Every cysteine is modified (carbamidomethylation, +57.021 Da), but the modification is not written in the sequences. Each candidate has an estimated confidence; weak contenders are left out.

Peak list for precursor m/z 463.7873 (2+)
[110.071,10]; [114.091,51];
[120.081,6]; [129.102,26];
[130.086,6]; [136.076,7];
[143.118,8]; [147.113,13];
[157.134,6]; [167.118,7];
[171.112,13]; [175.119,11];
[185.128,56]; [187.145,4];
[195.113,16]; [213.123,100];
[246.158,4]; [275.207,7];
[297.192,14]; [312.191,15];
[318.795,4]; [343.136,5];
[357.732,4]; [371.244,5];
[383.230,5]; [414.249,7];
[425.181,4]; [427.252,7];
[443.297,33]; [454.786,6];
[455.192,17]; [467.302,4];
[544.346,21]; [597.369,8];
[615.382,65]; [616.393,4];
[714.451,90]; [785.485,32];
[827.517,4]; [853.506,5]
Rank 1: (ac)-VAVATPAKK, probability 99%
Modified residues: acetylation on the N-terminus; Chemical formula: C42H75N11O12; Calculated mass: 925.5597 Da; Precursor mass error: +0.4 ppm; Matched intensity: 83%; From protein: Nucleolin (NCL, P19338); Taxon: Homo sapiens; Precursor neutral mass: 925.560 Da; Order not fixed by the main ion series: P6-A7
Ion assignments:
- 213.123: b2
- 714.451: y7
- 615.382: y6
- 185.128: a2
- 114.091: a1
- 443.297: y4
- 785.485: y8
- 129.102: y1-18
- 544.346: y5
- 195.113: b2-18
- 312.191: b3
- 297.192: internal PAK
- 147.113: y1
- 171.112: internal AV
- 143.118: internal AV-28
- 597.369: y6-18
- 275.207: y2
- 454.786: precursor-18^2
- 130.086: y1-17
- 383.230: b4
- 357.732: y7^2

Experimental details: Derived from Homo sapiens. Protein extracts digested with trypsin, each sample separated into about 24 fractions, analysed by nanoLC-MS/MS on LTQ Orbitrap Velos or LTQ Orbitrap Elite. Proteins were cut into peptides with trypsin. Ions fragmented via HCD.